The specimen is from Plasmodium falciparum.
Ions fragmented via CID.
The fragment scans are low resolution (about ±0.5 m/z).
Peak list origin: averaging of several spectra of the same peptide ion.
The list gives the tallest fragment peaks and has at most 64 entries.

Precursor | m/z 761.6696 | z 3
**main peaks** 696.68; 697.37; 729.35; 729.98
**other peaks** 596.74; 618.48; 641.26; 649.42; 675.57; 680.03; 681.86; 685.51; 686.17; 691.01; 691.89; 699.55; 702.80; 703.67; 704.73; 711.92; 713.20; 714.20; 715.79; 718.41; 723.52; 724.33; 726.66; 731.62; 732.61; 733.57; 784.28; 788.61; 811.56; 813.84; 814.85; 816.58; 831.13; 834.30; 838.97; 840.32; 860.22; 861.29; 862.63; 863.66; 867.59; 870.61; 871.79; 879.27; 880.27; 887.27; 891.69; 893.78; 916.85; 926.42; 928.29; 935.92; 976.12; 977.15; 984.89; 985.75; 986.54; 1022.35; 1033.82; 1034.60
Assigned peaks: 729.35 is prec-H3PO4+++
Peptide call: [Acetyl]-ADSIKS[Phospho]SNS[Phospho]FQKLDNIDAK
Estimated probability: 45%
Could also be: [Acetyl]-ADSIKSS[Phospho]NS[Phospho]FQKLDNIDAK 15%; [Acetyl]-ADSIKS[Phospho]S[Phospho]NSFQKLDNIDAK 15%; [Acetyl]-ADS[Phospho]IKSSNS[Phospho]FQKLDNIDAK 15%
The site of the modification is ambiguous.